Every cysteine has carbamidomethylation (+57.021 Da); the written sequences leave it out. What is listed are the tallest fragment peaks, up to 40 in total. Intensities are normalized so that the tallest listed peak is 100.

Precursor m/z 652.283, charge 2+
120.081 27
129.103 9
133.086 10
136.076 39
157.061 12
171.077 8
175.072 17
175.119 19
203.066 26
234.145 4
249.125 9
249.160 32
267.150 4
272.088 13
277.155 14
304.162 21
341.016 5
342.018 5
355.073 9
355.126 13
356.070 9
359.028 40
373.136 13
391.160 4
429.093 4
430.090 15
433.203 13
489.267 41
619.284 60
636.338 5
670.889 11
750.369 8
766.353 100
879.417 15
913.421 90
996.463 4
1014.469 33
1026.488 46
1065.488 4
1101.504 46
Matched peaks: y1 +R at 175.119; y2 +E at 304.162; y3 +E at 433.203; y4 +W at 619.284; y5 +F at 766.353; y6 +F at 913.421; y7 +T at 1014.469; y8 +S at 1101.504; b2 +SD at 203.066; y7-H2O at 996.463; b3-H2O at 272.088; b4-H2O at 373.136; a2 at 175.072; int(TF) at 249.125; imm F at 120.081
Suggested sequence: SDSTFFWEER
How sure: 99%
Modified residues: none
Monoisotopic mass: 1302.5517 Da
Matched intensity: 57%
Backbone bonds with an ion: 8 of 9
Order not fixed by the main ion series: S1-D2

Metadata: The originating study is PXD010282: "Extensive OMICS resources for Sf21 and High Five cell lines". The study covers Spodoptera frugiperda and Trichoplusia ni. The sample: strain: High Five; material: cells; extract: tryptic peptides, high pH reversed-phase prefractionated; method: MaxQuant Andromeda peak list, HCD FTMS. Proteins were digested with trypsin. Charge deconvolution was applied to those fragments whose charge was readable.